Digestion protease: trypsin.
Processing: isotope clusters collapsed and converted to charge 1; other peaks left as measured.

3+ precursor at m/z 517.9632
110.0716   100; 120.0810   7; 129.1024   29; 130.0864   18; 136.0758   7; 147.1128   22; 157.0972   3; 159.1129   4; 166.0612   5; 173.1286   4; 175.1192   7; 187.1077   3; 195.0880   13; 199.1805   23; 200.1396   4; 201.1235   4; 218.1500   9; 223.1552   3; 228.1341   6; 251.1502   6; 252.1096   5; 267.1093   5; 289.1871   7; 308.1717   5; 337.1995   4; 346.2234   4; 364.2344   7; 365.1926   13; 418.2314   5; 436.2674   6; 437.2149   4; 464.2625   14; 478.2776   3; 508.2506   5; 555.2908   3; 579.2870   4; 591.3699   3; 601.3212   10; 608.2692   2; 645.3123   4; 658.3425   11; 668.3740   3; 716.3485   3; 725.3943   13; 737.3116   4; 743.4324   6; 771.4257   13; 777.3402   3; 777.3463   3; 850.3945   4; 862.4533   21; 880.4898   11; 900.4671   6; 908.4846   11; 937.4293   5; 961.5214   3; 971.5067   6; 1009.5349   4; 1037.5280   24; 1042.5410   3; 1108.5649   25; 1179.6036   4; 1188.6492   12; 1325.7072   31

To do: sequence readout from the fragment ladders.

The precursor appears at m/z 517.9632 with charge 3+; its neutral mass is 1550.868 Da.

From the C-terminus, the y series, with water plus one proton (19.018) as its origin:
y1 147.1128: +128.0950 = K
y2 218.1500: +71.0372 = A
y3 289.1871: +71.0371 = A
y4 418.2314: +129.0443 = E
y5 555.2908: +137.0594 = H
y6 668.3740: +113.0832 = L/I
y7 725.3943: +57.0203 = G
y8 862.4533: +137.0590 = H
y9 961.5214: +99.0681 = V
y? 1188.6492: +227.1278 = possibly A + R, or L/I + N, or Q + V
y? 1325.7072: +137.0580 = H
Going from the last y ion to the whole peptide (MH+): 226.17 = possibly L/I + L/I

Series: b; read from: N-terminus; start: a proton (1.007):
b? 364.2344: +363.2271 = an unread stretch
b? 478.2776: +114.0432 = possibly N, or G + G

Between the cleavages of b 478.2776 and y 961.5214, by the precursor mass: 113.08 = L/I

These singly charged ions give only part of the sequence: [gap 226.17]H[gap 114.0432]LVHGLHEAAK. L is written for L/I.

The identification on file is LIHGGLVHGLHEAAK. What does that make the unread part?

LI accounts for the 226.17 gap (calc. 226.168).
GG accounts for the 114.0432 gap (calc. 114.043).
Total: 1550.868 Da calculated, 1550.868 Da from the precursor.

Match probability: 99%
Fragment matches: {"110.0716": "immonium H", "129.1024": "y1-H2O+", "130.0864": "y1-NH3+", "147.1128": "y1+", "195.0880": "int(HG)", "199.1805": "a2+", "200.1396": "y2-H2O+", "201.1235": "y2-NH3+", "218.1500": "y2+", "223.1552": "int(IH-CO)", "228.1341": "int(GGL)", "251.1502": "int(IH)", "252.1096": "int(HGG)", "267.1093": "int(HE)", "289.1871": "y3+", "308.1717": "int(IHG)", "346.2234": "b3-H2O+", "364.2344": "b3+", "365.1926": "int(IHGG)", "418.2314": "y4+", "437.2149": "int(GLHE)", "478.2776": "b5+", "555.2908": "y5+", "668.3740": "y6+", "725.3943": "y7+", "862.4533": "y8+", "961.5214": "y9+", "1188.6492": "y12+", "1325.7072": "y13+"}